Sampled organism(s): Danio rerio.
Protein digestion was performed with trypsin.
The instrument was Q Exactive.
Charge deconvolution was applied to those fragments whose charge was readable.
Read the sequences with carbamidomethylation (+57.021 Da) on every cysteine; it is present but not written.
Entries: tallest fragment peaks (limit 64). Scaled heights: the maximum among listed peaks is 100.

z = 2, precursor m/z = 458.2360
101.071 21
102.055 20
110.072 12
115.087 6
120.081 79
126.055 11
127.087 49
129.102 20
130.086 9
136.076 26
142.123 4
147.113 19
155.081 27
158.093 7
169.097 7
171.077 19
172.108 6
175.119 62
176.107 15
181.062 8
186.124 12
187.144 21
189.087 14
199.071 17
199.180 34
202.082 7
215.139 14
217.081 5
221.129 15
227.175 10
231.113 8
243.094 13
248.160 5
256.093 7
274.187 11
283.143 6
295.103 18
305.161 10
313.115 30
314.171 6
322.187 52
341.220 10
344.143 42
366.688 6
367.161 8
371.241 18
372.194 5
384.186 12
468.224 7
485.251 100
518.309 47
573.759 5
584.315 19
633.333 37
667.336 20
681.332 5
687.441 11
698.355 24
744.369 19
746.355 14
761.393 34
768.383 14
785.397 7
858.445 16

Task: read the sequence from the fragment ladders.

Precursor: m/z 458.2360; charge: 2+; neutral mass: 914.457 Da.

Beginning at water plus a proton (19.018), read the y ions from the C-terminus:
y1 175.119: +156.101 = R
y2 274.187: +99.068 = V
y3 371.241: +97.054 = P
y4 518.309: +147.068 = F
y5 633.333: +115.024 = D
y6 761.393: +128.060 = Q
y7 858.445: +97.052 = P
Going from the last y ion to the whole peptide (MH+): 57.02 = G

The b series goes from the N-terminus, and its starting value is a proton (1.007):
b2 155.081: +154.074 = a gap that could be G + P
b3 283.143: +128.062 = Q

Record: peptide GPQDFPVR, matched; mass 914.461 Da, calculated.

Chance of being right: 0.99
Marked peaks:
120.081 F immonium
175.119 y1
127.087 a2
518.309 y4
633.333 y5
761.393 y6
155.081 b2
101.071 Q immonium
744.369 y6-NH3
371.241 y3
858.445 y7
274.187 y2
158.093 y1-NH3
283.143 b3
372.194 y6-H2O++